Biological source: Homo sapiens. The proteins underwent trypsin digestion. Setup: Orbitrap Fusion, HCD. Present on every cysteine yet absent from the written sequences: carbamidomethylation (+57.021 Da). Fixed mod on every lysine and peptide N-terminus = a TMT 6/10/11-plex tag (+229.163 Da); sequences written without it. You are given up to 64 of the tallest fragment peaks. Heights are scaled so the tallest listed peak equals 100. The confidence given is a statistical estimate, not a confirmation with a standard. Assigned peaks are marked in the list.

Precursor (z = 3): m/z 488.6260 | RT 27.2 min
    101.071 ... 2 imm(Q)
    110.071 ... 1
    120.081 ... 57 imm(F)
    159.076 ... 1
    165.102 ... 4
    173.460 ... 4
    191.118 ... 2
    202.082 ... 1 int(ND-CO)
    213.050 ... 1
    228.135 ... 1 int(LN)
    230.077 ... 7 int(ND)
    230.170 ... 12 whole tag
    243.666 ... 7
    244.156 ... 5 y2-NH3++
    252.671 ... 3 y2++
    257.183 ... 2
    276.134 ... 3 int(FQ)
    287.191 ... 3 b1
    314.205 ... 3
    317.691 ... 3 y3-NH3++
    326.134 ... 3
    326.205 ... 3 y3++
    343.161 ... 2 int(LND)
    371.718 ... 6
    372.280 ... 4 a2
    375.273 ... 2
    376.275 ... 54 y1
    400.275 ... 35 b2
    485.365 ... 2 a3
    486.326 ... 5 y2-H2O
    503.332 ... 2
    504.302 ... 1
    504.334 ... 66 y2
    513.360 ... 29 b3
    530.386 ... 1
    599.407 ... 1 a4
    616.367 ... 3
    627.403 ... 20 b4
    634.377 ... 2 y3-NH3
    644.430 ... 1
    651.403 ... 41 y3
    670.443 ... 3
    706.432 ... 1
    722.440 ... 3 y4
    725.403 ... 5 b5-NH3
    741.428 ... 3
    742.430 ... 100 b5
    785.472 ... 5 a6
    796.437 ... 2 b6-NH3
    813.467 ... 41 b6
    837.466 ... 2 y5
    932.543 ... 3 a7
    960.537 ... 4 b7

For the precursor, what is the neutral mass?
1462.856 Da, where the mass equals 3 times (m/z − 1.00728).

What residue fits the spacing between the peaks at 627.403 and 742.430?
Difference 115.027, in line with aspartate (D) (residue mass 115.027).

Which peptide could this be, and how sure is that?
GLLNDAFQK
Match probability: 99%

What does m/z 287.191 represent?
Assignment for m/z 287.191: b1, i.e. the first residue (G), charge 1+.

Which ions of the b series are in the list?
b1, b2, b3, b4, b5, b6 and b7.

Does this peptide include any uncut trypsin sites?
None.